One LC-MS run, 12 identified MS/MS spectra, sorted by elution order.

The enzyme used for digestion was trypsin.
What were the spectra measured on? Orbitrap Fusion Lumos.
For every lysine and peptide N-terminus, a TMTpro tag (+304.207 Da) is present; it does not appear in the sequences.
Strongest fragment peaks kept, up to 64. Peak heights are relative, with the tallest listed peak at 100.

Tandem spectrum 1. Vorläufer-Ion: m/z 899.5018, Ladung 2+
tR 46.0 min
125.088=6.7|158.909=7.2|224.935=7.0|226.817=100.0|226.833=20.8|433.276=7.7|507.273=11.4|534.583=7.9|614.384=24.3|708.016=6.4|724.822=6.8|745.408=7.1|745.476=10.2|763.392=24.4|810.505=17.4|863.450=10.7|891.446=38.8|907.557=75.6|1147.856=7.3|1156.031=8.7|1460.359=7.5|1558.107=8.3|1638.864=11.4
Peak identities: 614.38 = y2; 810.51 = y4; 907.56 = y5; 507.27 = b2; 763.39 = b4; 891.45 = b5; 863.45 = a5
Candidate: SDQQQPPVYK
ID confidence: almost certain
Close rivals: none close
Intensity explained: 47%
Cleavages seen: 5 of 9
Neutral mass: 1796.989 Da

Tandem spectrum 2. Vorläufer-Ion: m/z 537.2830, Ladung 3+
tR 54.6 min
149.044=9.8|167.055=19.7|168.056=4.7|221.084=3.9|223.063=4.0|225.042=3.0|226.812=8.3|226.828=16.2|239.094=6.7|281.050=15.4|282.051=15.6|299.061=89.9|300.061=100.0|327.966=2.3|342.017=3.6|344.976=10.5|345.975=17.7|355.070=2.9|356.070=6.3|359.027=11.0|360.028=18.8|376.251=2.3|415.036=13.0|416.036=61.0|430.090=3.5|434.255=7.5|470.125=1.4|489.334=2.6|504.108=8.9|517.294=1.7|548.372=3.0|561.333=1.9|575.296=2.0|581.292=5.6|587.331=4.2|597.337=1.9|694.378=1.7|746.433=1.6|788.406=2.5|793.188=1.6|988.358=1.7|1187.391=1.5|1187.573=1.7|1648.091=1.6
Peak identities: 587.33 = y5; 788.41 = y7; 434.26 = b1; 581.29 = b2; 694.38 = b3; 517.29 = b2-CH4SO
Candidate: EM(ox)LQNSPMALR
ID confidence: highly likely
Close rivals: none close
Intensity explained: 5%
Cleavages seen: 5 of 10
Neutral mass: 1608.827 Da

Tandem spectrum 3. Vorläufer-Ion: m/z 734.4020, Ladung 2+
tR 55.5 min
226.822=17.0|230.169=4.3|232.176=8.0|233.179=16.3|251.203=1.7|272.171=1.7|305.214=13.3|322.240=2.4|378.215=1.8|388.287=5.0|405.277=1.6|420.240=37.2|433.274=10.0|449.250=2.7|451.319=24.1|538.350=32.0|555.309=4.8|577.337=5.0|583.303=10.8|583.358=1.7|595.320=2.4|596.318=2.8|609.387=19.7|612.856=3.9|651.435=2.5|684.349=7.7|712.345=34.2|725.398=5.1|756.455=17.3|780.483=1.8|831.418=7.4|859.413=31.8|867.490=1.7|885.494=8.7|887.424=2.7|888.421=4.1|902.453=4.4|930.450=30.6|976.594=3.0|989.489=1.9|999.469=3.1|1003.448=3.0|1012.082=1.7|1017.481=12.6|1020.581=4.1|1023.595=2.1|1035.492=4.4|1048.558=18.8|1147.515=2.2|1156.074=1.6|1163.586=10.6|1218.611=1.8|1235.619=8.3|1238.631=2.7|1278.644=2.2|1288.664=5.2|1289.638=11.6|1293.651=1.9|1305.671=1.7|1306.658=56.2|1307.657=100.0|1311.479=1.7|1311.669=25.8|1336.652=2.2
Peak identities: 451.32 = y1; 538.35 = y2; 609.39 = y3; 756.46 = y4; 885.49 = y5; 1048.56 = y6; 420.24 = b1; 583.30 = b2; 712.35 = b3; 859.41 = b4; 930.45 = b5; 1017.48 = b6; 867.49 = y5-H2O; 999.47 = b6-H2O; 555.31 = a2; 684.35 = a3; 831.42 = a4; 902.45 = a5; 989.49 = a6; 725.40 = precursor-H2O^2; 305.21 = whole tag
Candidate: DYEFASK
ID confidence: almost certain
Close rivals: none close
Intensity explained: 48%
Cleavages seen: 6 of 6
Neutral mass: 1466.789 Da

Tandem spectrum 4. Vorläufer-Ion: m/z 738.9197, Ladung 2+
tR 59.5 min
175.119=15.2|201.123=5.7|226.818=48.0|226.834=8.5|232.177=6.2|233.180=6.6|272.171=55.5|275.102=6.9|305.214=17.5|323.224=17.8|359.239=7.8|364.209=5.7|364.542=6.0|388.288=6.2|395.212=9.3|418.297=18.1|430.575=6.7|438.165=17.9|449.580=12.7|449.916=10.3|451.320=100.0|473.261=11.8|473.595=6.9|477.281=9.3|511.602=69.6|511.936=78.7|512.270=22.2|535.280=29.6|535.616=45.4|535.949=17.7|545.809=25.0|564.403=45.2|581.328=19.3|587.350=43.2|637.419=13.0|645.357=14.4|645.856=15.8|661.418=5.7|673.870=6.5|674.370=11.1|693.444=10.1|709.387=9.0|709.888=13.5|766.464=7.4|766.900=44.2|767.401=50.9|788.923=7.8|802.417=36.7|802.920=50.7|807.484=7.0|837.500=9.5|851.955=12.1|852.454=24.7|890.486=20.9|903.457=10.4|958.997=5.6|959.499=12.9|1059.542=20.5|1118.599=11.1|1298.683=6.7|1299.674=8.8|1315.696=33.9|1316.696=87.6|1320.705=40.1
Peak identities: 175.12 = y1; 359.24 = y3; 587.35 = y5; 903.46 = y8; 1059.54 = y10; 418.30 = b1; 661.42 = b4; 890.49 = b6; 1118.60 = b8; 305.21 = whole tag
Candidate: LGVSNDVELAR
ID confidence: highly likely
Close rivals: none close
Intensity explained: 12%
Cleavages seen: 6 of 10
Neutral mass: 1475.825 Da

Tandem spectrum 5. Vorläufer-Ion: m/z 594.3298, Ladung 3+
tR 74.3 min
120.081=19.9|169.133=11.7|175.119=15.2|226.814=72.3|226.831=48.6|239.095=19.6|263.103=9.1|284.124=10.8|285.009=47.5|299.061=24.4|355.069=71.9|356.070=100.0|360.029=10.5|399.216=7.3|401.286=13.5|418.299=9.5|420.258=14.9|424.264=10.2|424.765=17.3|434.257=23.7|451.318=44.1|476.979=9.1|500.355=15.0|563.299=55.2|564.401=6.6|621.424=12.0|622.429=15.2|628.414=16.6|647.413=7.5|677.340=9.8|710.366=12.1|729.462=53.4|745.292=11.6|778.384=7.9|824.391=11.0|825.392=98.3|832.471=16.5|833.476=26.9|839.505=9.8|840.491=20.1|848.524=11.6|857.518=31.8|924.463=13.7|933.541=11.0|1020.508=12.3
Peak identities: 175.12 = y1; 401.29 = y3; 500.36 = y4; 628.41 = y5; 729.46 = y6; 857.52 = y7; 434.26 = b1; 563.30 = b2; 710.37 = b3; 825.39 = b4; 924.46 = b5; 839.51 = y7-H2O; 840.49 = y7-NH3; 420.26 = y7-H2O^2; 120.08 = imm(F)
Candidate: EEFDVQTQVLLR
ID confidence: almost certain
Close rivals: none close
Intensity explained: 38%
Cleavages seen: 10 of 11
Neutral mass: 1779.968 Da

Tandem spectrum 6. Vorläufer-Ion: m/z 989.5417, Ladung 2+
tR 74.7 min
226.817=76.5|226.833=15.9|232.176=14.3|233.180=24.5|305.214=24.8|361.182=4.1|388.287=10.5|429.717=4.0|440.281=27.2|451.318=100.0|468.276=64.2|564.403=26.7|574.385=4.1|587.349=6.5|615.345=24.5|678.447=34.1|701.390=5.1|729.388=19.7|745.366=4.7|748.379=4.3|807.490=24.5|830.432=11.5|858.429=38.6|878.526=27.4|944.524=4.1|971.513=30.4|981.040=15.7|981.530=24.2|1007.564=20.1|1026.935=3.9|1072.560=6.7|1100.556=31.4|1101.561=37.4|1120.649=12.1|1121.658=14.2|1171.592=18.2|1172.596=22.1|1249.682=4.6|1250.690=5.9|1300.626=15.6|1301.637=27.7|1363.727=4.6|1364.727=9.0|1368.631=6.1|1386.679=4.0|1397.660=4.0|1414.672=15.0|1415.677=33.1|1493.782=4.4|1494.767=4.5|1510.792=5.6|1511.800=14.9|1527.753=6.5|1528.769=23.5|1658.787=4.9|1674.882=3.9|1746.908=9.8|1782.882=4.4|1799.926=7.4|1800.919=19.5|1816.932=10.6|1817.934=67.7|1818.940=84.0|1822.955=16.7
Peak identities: 451.32 = y1; 564.40 = y2; 678.45 = y3; 807.49 = y4; 878.53 = y5; 1007.56 = y6; 1120.65 = y7; 1249.68 = y8; 1363.73 = y9; 1510.79 = y10; 468.28 = b1; 615.35 = b2; 729.39 = b3; 858.43 = b4; 971.51 = b5; 1100.56 = b6; 1171.59 = b7; 1300.63 = b8; 1414.67 = b9; 1527.75 = b10; 1493.78 = y10-NH3; 1397.66 = b9-NH3; 440.28 = a1; 587.35 = a2; 701.39 = a3; 830.43 = a4; 1072.56 = a6; 1386.68 = a9; 305.21 = whole tag; 1101.56 = b6 13C; 1121.66 = y7 13C; 1172.60 = b7 13C; 1250.69 = y8 13C
Candidate: YFNELEAENIK
ID confidence: almost certain
Close rivals: none close
Intensity explained: 56%
Cleavages seen: 10 of 10
Neutral mass: 1977.069 Da

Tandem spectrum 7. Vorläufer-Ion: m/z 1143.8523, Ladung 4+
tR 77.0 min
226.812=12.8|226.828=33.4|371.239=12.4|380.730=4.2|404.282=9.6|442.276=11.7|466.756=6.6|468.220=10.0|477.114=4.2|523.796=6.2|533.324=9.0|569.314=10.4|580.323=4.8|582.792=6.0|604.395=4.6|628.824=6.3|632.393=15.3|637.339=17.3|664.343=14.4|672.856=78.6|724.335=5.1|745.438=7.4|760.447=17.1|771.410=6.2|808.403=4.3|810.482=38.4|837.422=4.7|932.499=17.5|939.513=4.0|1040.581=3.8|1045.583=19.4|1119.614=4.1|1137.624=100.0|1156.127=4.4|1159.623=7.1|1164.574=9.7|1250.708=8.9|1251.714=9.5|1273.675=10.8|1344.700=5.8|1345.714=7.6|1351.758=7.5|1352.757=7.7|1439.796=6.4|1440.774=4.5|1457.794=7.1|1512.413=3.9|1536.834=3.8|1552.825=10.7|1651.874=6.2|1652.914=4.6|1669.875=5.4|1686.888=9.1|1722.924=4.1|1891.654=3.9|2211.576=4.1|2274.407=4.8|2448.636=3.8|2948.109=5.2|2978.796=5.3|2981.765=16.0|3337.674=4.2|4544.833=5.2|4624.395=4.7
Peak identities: 371.24 = y3; 442.28 = y4; 810.48 = y8; 939.51 = y9; 1040.58 = y10; 1137.62 = y11; 569.31 = y11^2; 1250.71 = y12; 1351.76 = y13; 1552.83 = y15; 1651.87 = y16; 1722.92 = y17; 404.28 = b1; 533.32 = b2; 632.39 = b3; 760.45 = b4; 932.50 = b6; 1045.58 = b7; 1159.62 = b8; 1273.68 = b9; 1344.70 = b10; 1457.79 = b11; 1686.89 = b13; 1119.61 = y11-H2O; 1439.80 = b11-H2O; 1440.77 = b11-NH3; 1669.88 = b13-NH3; 604.40 = a3; 468.22 = QPQN internal; 724.34 = PQNQQQ internal; 1251.71 = y12 13C; 1345.71 = b10 13C; 1352.76 = y13 13C
Candidate: VEVQGDLNNALTQPQNQQQLNNVAVNSTLPTEPATVAPVR
ID confidence: almost certain
Close rivals: none close
Intensity explained: 58%
Cleavages seen: 22 of 39
Neutral mass: 4571.380 Da

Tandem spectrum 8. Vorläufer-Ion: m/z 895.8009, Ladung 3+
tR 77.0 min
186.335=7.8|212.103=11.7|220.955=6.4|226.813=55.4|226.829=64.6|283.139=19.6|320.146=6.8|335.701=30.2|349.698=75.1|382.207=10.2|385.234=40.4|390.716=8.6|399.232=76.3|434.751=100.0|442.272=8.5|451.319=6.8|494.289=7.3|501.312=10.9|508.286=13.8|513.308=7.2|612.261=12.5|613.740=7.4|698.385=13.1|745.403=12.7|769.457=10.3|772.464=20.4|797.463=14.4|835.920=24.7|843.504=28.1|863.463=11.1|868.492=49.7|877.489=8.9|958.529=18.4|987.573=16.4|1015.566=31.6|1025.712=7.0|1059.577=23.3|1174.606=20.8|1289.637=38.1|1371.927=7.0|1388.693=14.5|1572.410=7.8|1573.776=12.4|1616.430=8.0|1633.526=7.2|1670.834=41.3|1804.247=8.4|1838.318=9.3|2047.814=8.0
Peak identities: 501.31 = y5; 772.46 = y8; 843.50 = y9; 958.53 = y10; 1059.58 = y11; 1174.61 = y12; 1289.64 = y13; 1388.69 = y14; 1573.78 = y17; 1670.83 = y18; 835.92 = y18^2; 442.27 = b1; 513.31 = b2; 698.39 = b4; 349.70 = b4^2; 797.46 = b5; 399.23 = b5^2; 868.49 = b6; 434.75 = b6^2; 1015.57 = b7; 508.29 = b7^2; 390.72 = b5-NH3^2; 769.46 = a5; 987.57 = a7; 212.10 = PGG internal; 283.14 = PGGA internal; 382.21 = PGGAV internal
Candidate: HAGQVAFPGGAVDDTDASAIAAALR
ID confidence: almost certain
Close rivals: none close
Intensity explained: 68%
Cleavages seen: 15 of 24
Neutral mass: 2684.381 Da

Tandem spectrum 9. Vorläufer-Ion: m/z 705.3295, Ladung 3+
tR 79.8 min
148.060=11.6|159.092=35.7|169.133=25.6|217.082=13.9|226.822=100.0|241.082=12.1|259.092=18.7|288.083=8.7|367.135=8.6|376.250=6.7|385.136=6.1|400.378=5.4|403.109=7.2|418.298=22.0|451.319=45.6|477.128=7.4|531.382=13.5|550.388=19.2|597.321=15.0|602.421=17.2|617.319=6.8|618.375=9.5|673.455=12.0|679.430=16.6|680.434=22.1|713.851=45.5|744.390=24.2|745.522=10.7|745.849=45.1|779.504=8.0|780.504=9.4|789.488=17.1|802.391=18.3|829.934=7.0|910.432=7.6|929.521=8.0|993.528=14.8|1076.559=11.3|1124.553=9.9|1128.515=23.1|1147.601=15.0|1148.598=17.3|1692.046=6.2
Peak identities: 148.06 = y1; 376.25 = b1; 618.38 = b3; 993.53 = b6; 1124.55 = b7; 745.85 = b11^2; 802.39 = b12^2; 259.09 = y2-H2O; 929.52 = b6-CH4SO; 910.43 = b14-H2O^2
Candidate: ALEM(ox)IDMHGGDLFSEE
ID confidence: highly likely
Close rivals: none close
Intensity explained: 20%
Cleavages seen: 7 of 15
Neutral mass: 2112.967 Da

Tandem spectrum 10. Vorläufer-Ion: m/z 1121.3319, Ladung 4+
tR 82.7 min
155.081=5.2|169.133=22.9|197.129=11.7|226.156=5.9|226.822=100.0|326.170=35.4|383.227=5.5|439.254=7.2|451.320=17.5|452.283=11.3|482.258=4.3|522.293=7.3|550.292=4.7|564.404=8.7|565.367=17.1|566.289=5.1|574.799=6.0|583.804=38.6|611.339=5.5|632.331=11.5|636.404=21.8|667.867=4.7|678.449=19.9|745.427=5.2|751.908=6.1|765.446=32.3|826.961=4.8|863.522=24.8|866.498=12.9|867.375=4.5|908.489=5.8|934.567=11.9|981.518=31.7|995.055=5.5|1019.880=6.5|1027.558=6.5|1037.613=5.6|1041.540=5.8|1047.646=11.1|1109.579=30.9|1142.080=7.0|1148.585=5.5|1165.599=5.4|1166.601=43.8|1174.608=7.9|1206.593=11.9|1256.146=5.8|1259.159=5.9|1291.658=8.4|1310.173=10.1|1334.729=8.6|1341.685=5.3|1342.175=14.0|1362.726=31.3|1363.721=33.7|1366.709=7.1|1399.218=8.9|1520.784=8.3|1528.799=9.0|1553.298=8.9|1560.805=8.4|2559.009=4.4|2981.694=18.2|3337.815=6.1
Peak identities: 451.32 = y1; 564.40 = y2; 678.45 = y3; 863.52 = y5; 934.57 = y6; 1047.65 = y7; 751.91 = y11^2; 908.49 = y14^2; 1341.69 = y22^2; 1560.81 = y26^2; 452.28 = b1; 565.37 = b2; 636.40 = b3; 765.45 = b4; 866.50 = b5; 981.52 = b6; 1109.58 = b7; 1166.60 = b8; 1362.73 = b10; 1528.80 = y26-CH4SO^2; 1148.59 = b8-H2O; 1334.73 = a10; 155.08 = GP internal; 169.13 = PV-CO internal; 197.13 = PV internal; 326.17 = PVE internal; 439.25 = PVEI internal; 522.29 = PVPVE internal; 611.34 = PVEITA internal; 1342.18 = y22^2 13C; 1363.72 = b10 13C
Candidate: FLAETDQGPVPVEITAVEDDHVVVDGNHM(ox)LAGQNLK
ID confidence: almost certain
Close rivals: none close
Intensity explained: 59%
Cleavages seen: 18 of 35
Neutral mass: 4481.298 Da

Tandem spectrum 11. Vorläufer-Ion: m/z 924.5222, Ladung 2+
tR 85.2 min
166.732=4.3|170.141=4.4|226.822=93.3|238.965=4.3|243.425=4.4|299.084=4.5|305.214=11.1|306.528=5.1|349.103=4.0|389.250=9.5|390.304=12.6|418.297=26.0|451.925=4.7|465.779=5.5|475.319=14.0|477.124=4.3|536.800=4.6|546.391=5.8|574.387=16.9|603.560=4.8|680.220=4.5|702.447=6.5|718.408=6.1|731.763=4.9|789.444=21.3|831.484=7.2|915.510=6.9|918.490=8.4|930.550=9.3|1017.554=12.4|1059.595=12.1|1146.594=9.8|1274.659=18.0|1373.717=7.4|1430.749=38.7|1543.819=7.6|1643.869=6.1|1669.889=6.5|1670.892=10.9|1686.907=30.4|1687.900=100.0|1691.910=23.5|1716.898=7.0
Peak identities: 389.25 = y3; 718.41 = y6; 789.44 = y7; 918.49 = y8; 1017.55 = y9; 1146.59 = y10; 1274.66 = y11; 1373.72 = y12; 1430.75 = y13; 418.30 = b1; 475.32 = b2; 574.39 = b3; 702.45 = b4; 831.48 = b5; 930.55 = b6; 1059.60 = b7; 1543.82 = b12-NH3; 390.30 = a1; 546.39 = a3; 915.51 = precursor-H2O^2; 305.21 = whole tag
Candidate: LGVQEVEASIETLR
ID confidence: almost certain
Close rivals: none close
Intensity explained: 44%
Cleavages seen: 9 of 13
Neutral mass: 1847.030 Da

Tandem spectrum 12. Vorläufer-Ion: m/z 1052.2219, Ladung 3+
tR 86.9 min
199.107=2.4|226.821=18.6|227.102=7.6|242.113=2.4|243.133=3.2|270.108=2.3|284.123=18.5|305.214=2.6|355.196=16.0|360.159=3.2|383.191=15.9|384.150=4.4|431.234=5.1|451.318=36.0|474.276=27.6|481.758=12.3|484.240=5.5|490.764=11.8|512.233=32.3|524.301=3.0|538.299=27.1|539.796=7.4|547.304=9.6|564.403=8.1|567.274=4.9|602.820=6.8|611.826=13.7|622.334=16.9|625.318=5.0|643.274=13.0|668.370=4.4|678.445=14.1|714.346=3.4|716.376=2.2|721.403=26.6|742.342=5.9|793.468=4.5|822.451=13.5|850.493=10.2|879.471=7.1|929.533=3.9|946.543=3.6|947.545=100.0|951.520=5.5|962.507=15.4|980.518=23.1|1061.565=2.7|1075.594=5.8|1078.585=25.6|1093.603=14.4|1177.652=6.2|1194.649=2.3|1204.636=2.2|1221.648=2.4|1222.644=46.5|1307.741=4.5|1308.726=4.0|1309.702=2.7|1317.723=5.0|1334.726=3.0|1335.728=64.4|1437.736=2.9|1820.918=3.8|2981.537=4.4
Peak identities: 451.32 = y1; 564.40 = y2; 678.45 = y3; 793.47 = y4; 850.49 = y5; 947.55 = y6; 474.28 = y6^2; 1078.59 = y7; 539.80 = y7^2; 1177.65 = y8; 1437.74 = y10; 622.33 = b3; 721.40 = b4; 822.45 = b5; 879.47 = b6; 980.52 = b7; 1093.60 = b8; 1222.64 = b9; 1335.73 = b10; 929.53 = y6-H2O; 1061.57 = y7-NH3; 962.51 = b7-H2O; 1075.59 = b8-H2O; 1204.64 = b9-H2O; 1317.72 = b10-H2O; 1194.65 = a9; 1307.74 = a10; 199.11 = PE-CO internal; 227.10 = PE internal; 243.13 = IE internal; 270.11 = PGD internal; 284.12 = PEG internal; 360.16 = VEM internal; 383.19 = PEGV internal; 384.15 = PGDN internal; 512.23 = PEGVE internal; 643.27 = PEGVEM internal; 305.21 = whole tag
Candidate: TTDVTGTIELPEGVEMVMPGDNIK
ID confidence: almost certain
Close rivals: none close
Intensity explained: 76%
Cleavages seen: 17 of 23
Neutral mass: 3153.644 Da